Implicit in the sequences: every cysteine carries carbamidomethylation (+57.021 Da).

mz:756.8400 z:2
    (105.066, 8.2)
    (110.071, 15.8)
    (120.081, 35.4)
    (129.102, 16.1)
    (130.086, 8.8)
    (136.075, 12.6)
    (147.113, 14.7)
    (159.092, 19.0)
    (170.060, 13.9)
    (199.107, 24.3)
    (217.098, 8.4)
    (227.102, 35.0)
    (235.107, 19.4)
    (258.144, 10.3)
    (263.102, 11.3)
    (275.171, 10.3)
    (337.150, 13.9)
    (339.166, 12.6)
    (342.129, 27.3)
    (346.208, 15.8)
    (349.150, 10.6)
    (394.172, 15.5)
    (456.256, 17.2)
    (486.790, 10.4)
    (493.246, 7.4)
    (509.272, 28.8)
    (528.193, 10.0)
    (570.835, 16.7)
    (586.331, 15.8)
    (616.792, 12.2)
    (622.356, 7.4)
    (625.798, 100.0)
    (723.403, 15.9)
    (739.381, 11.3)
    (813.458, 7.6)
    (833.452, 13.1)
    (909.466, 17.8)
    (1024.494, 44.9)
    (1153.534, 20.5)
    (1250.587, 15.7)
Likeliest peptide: FDPEDGETIYAQK (prob. 90%)
PTMs: none | Elemental formula: C67H97N15O25 | Theoretical neutral mass: 1511.6780 Da | Intensity explained: 70% | Source protein: Immunoglobulin heavy variable 1-24 (IGHV1-24, A0A0C4DH33) | Species: Homo sapiens | Observed mass: 1511.665 Da | Residues whose order the peaks leave open: F1-D2, G6-E7
What each peak is:
    (105.066, 8.2) <?>
    (110.071, 15.8) <?>
    (120.081, 35.4) <immonium F>
    (129.102, 16.1) <y1-18>
    (130.086, 8.8) <y1-17>
    (136.075, 12.6) <immonium Y>
    (147.113, 14.7) <y1>
    (159.092, 19.0) <?>
    (170.060, 13.9) <?>
    (199.107, 24.3) <int. PE-28>
    (217.098, 8.4) <?>
    (227.102, 35.0) <int. PE>
    (235.107, 19.4) <a2>
    (258.144, 10.3) <y2-17>
    (263.102, 11.3) <b2>
    (275.171, 10.3) <y2>
    (337.150, 13.9) <?>
    (339.166, 12.6) <?>
    (342.129, 27.3) <int. DPE>
    (346.208, 15.8) <y3>
    (349.150, 10.6) <?>
    (394.172, 15.5) <?>
    (456.256, 17.2) <?>
    (486.790, 10.4) <?>
    (493.246, 7.4) <?>
    (509.272, 28.8) <y4>
    (528.193, 10.0) <int. PEDGE>
    (570.835, 16.7) <?>
    (586.331, 15.8) <?>
    (616.792, 12.2) <y11-18^2>
    (622.356, 7.4) <y5>
    (625.798, 100.0) <y11^2>
    (723.403, 15.9) <y6>
    (739.381, 11.3) <?>
    (813.458, 7.6) <?>
    (833.452, 13.1) <?>
    (909.466, 17.8) <y8>
    (1024.494, 44.9) <y9>
    (1153.534, 20.5) <y10>
    (1250.587, 15.7) <y11>

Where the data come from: Source species: Homo sapiens. The sample: material: serum antibodies; extract: desmoglein affinity column unbound fraction; method: LC-MS/MS, Q Exactive Plus. Fragmentation by HCD.